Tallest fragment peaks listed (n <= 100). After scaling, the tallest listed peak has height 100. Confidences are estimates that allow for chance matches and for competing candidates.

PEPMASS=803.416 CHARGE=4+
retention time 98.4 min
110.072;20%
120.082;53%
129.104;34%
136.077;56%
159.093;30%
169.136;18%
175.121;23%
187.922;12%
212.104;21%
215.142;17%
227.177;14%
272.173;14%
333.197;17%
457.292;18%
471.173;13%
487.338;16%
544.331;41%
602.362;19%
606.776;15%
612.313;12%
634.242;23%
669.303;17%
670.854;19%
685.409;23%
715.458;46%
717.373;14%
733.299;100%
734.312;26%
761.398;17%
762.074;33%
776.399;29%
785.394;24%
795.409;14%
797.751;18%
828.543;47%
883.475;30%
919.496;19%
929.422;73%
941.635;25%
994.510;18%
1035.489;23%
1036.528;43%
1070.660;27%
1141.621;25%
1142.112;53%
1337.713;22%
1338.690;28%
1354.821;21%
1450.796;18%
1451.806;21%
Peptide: M[+15.9949]ADHYVPVPGGPNNNNYANVELILDIAKR [highly likely, 90%]
Chemical formula: C141H220N40O44S
Calculated mass: 3209.5928 Da
Bonds covered: 12 of 28
From protein: Acetyl-CoA carboxylase 1 (ACACA, Q13085)
Location: 171-199
Taxon: Homo sapiens
Observed mass: 3209.635 Da
Order not fixed by the main ion series: M1-H4, P7-V8, P9-Y17, A18-V20, I26-K28
Fragment assignments: 110.072 [immonium H], 136.077 [immonium Y], 175.121 [y1+], 212.104 [int PGG], 471.173 [b4+], 487.338 [y4+], 602.362 [y5+], 634.242 [b5+], 669.303 [b6-CH4SO+], 715.458 [y6+], 733.299 [b6+], 761.398 [y21+++], 828.543 [y7+], 929.422 [b8+], 941.635 [y8+], 1070.660 [y9+], 1141.621 [y21++], 1354.821 [y12+]

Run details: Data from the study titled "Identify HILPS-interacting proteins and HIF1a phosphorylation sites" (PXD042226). Sample source (organism): Homo sapiens. Recorded for this sample: material: RNA pull-down eluate; treatment: bait: biotinylated sense HILPS RNA. The digest was prepared with trypsin. MS instrument: Q Exactive | fragmentation: HCD.